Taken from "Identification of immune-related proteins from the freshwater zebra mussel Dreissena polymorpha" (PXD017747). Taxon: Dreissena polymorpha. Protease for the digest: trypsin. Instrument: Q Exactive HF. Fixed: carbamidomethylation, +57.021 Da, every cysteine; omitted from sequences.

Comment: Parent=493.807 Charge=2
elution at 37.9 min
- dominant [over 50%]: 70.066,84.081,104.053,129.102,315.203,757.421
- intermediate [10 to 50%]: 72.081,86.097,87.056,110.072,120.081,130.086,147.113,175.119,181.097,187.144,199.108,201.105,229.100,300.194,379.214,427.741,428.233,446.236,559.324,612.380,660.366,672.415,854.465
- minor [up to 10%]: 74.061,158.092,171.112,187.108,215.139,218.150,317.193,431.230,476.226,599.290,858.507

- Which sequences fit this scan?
  KSVLMIPAK (99%)

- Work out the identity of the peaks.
  Imm-P = 70.07 | Imm-V = 72.08 | Imm-K-NH3 = 84.08 | Imm-L/I = 86.10 | Imm-M = 104.05 | y1-H2O = 129.10 | y1-NH3 = 130.09 | y1 = 147.11 | b2-NH3 = 199.11 | y2 = 218.15 | internal SVL = 300.19 | b3 = 315.20 | internal SVLM = 431.23 | b5 = 559.32 | b6 = 672.42 | y8 = 858.51
Likely co-fragmented peptide: MPPTIEAAR (2+), giving y1 = 175.12 | b2 = 229.10 | y3 = 317.19 | y4 = 446.24 | y6 = 660.37 | y7 = 757.42